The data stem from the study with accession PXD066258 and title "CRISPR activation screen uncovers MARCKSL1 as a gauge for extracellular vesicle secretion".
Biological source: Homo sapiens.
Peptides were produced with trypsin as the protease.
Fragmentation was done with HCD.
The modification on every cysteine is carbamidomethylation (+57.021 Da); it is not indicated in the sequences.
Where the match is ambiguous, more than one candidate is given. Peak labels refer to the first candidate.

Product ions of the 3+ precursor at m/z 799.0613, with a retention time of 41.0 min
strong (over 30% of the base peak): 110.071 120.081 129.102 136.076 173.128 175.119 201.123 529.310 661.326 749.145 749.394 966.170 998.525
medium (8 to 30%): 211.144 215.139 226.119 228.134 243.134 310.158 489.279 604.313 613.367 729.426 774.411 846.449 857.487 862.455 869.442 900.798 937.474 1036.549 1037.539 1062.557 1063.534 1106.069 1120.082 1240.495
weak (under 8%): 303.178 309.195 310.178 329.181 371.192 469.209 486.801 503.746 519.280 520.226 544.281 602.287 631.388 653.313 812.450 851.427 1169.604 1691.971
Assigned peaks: y1 +R at 175.119, y4 +INS at 489.279, y6 +GD at 661.326, y7 +L at 774.411, y8 +Y at 937.474, y9 +V at 1036.549, y16++ at 869.442, b2 +EI at 243.134, b3 +Q at 371.192, a2 at 215.139, immonium Y at 136.076
Call: EIQTWASQMNAVVYLGDINSR
How sure: confident
PTMs: none
Molecular formula: C104H163N29O34S
Calculated mass: 2394.1638 Da
Mass error: -0.7 ppm
Bonds covered: 9 of 20
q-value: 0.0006
Measured neutral mass: 2394.162 Da
Stretches of unproven order: E1-I2, T4-W5, A6-V12, G16-D17, I18-S20